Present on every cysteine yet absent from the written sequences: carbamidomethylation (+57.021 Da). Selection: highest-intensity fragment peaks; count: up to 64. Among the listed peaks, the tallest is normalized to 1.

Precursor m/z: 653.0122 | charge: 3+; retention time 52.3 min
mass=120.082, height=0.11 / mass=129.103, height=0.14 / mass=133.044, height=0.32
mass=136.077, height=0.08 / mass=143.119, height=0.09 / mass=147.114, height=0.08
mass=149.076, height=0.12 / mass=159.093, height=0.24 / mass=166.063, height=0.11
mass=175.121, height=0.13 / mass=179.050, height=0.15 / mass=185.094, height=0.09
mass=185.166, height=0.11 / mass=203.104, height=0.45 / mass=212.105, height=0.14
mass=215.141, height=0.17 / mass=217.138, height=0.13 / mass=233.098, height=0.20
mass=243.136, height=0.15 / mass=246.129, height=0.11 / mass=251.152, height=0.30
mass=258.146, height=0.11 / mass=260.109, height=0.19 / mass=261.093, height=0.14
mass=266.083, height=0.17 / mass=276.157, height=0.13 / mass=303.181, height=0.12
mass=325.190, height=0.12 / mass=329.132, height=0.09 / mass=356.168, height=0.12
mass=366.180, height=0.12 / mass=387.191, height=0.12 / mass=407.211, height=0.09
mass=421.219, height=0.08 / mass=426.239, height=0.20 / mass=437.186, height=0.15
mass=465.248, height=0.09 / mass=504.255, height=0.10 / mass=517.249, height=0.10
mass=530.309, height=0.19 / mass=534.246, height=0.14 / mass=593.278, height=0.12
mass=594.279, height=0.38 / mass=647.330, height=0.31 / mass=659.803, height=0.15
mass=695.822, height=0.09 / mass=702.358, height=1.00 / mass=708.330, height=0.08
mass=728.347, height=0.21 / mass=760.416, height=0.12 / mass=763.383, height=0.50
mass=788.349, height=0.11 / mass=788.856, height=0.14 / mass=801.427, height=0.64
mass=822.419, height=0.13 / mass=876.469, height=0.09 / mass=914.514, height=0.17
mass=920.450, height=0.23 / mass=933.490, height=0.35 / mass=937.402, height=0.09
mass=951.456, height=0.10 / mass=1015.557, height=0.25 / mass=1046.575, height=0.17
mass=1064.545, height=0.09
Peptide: MQSVAPNLTTLVGDQVGAR [almost certain, 99%]
PTMs: none
Molecular formula: C82H141N25O28S
Share of listed intensity explained: 31%
Bonds covered: 10 of 18
Measured neutral mass: 1956.015 Da
Stretches of unproven order: M1-Q2, S3-A5, P6-N7, L8-T9, G13-D14, Q15-V16, G17-A18
Matched peaks: [(175.121, "y1"), (258.146, "int. SVA"), (260.109, "b2"), (303.181, "y3"), (325.190, "int. PNL"), (329.132, "b3-H2O"), (426.239, "int. PNLT"), (517.249, "b5"), (530.309, "y5"), (702.358, "y7"), (728.347, "b7"), (801.427, "y8"), (914.514, "y9"), (1015.557, "y10")]

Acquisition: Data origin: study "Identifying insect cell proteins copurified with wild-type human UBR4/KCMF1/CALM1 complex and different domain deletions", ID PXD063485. The sample was prepared from Trichoplusia ni. Digested with trypsin. Precursors were fragmented using HCD; instrument: Orbitrap Exploris 480.